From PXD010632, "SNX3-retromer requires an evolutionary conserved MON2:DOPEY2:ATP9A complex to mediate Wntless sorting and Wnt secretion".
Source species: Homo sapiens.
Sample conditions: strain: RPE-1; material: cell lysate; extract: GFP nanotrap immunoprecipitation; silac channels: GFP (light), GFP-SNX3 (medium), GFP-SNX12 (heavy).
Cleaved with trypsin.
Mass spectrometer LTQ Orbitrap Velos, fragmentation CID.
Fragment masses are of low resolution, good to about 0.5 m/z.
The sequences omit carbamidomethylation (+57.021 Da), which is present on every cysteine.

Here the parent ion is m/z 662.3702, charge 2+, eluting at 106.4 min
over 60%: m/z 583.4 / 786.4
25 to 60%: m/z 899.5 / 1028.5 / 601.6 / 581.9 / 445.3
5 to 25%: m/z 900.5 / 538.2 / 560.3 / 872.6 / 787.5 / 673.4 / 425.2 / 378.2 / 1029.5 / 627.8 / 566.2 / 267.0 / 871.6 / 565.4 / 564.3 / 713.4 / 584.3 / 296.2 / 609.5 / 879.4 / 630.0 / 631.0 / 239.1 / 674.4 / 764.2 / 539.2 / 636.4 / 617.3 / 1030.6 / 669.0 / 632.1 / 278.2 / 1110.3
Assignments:
445.3 y3
560.3 y4
673.4 y5
786.4 y6
899.5 y7
1028.5 y8
583.4 y9^2
296.2 b3
425.2 b4
538.2 b5
879.4 b8
278.2 b3-18
539.2 b5 13C
674.4 y5 13C
787.5 y6 13C
900.5 y7 13C
1029.5 y8 13C
Best candidate: SAHEIILDFIR[Label:13C(6)15N(4)]
Conf.: 99%
Other contenders: none found
Elemental formula: C54[13C]6H96N12[15N]4O17
Calculated mass: 1322.7222 Da
Error: +2.7 ppm
Share of listed intensity explained: 60%
Bond coverage: 7 of 10
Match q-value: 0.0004
Neutral mass: 1322.726 Da
Residues whose order the peaks leave open: S1-A2, F9-R11